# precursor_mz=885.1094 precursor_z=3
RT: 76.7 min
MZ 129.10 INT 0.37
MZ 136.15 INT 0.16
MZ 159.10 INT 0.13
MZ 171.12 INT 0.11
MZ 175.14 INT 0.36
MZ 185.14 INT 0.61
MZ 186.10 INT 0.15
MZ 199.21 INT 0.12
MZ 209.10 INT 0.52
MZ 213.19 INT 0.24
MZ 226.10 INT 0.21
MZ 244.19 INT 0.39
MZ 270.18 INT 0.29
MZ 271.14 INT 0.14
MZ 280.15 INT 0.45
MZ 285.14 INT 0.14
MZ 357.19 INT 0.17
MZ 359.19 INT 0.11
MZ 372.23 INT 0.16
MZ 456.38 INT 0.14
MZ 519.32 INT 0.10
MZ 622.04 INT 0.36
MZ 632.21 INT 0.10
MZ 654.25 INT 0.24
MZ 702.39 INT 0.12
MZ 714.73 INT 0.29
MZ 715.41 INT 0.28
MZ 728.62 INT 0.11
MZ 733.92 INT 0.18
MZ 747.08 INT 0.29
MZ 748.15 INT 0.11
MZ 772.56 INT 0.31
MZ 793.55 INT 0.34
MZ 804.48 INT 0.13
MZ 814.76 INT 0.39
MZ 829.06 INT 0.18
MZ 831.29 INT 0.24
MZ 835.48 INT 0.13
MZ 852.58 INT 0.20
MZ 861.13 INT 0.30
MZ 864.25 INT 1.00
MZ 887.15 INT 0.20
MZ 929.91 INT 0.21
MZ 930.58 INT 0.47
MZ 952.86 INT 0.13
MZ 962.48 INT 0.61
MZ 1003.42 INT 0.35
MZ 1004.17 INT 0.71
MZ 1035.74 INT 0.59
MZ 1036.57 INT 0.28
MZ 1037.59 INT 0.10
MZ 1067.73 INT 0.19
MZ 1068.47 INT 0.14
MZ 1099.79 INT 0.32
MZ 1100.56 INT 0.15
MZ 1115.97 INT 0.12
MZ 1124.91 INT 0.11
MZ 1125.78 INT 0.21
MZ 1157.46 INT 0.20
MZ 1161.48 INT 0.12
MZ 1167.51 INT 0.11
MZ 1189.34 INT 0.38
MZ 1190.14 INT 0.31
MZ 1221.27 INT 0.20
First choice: VLGADKFSDLDADTAREM[+15.9949]LTEIAR
Confidence in the match: secure, 99%
Other candidates: none
Modifications: oxidation on M18; Molecular formula: C112H185N31O41S; Calculated monoisotopic mass: 2652.3065 Da; Intensity explained: 27%; Bond coverage: 11 of 23; Measured neutral mass: 2652.306 Da; Order taken from the database: V1-L2, F7-D9, A12-M18, L19-E21, I22-A23
Peak annotations: y1+ at 175.14, y3+ at 359.19, y6+ at 702.39, y13++ at 747.08, y14++ at 804.48, y15++ at 861.13, y18++ at 1035.74, y19++ at 1099.79, y20++ at 1157.46, y22++ at 1221.27, y22+++ at 814.76, b2+ at 213.19, b3+ at 270.18, b5+ at 456.38, b11+ at 1161.48, a2+ at 185.14

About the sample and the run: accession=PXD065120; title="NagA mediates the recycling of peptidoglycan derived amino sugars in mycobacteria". The sample comes from Mycolicibacterium smegmatis. Recorded for this sample: material: whole cells; medium: Middlebrook 7H9; time: mid-exponential phase (OD600 0.8); genotype: wild type. The enzyme used for digestion was trypsin. Acquisition instrument: Orbitrap Fusion. Low-resolution MS/MS; allow 0.5 m/z on fragment masses.